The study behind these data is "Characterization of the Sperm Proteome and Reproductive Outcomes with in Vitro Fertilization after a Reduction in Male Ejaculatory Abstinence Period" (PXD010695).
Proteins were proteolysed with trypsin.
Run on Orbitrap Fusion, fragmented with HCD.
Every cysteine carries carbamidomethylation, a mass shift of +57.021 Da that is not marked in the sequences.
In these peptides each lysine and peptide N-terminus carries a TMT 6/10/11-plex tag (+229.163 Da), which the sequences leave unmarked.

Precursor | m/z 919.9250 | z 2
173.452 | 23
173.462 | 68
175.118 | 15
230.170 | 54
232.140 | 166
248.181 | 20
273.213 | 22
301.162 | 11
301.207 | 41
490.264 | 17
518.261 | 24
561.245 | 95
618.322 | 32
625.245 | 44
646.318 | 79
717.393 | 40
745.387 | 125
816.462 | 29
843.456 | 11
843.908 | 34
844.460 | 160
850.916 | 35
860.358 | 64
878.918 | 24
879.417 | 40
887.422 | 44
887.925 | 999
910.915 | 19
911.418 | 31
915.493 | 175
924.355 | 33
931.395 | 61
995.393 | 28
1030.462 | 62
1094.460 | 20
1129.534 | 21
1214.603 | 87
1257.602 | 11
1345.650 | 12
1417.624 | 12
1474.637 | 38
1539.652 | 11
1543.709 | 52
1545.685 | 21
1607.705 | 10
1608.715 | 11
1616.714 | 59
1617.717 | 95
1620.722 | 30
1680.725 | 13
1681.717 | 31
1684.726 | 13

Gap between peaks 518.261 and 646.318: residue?
Peak-to-peak difference 128.057; matches glutamine (Q), residue mass 128.059.

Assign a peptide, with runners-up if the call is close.
1) AGCQVVAPSDMM(+15.99)DGR (85%)
2) AGCQVVAPSDM(+15.99)MDGR (10%)

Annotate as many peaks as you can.
175.118 y1, 230.170 tag ion, 232.140 y2, 273.213 a1, 301.207 b1, 490.264 a3, 518.261 b3, 561.245 y5-CH4SO, 618.322 a4, 625.245 y5, 646.318 b4, 717.393 a5, 745.387 b5, 816.462 a6, 844.460 b6, 860.358 y8-CH4SO, 887.925 precursor-CH4SO(2+), 910.915 precursor-H2O(2+), 911.418 precursor-NH3(2+), 915.493 b7, 924.355 y8, 931.395 y9-CH4SO, 995.393 y9, 1030.462 y10-CH4SO, 1094.460 y10, 1129.534 y11-CH4SO, 1214.603 b10, 1345.650 b11, 1417.624 y13-CH4SO, 1474.637 y14-CH4SO, 1543.709 b13-CH4SO, 1607.705 b13, 1608.715 b13 iso1

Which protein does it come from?
Delta-aminolevulinic acid dehydratase (ALAD, P13716), residues 160 to 174.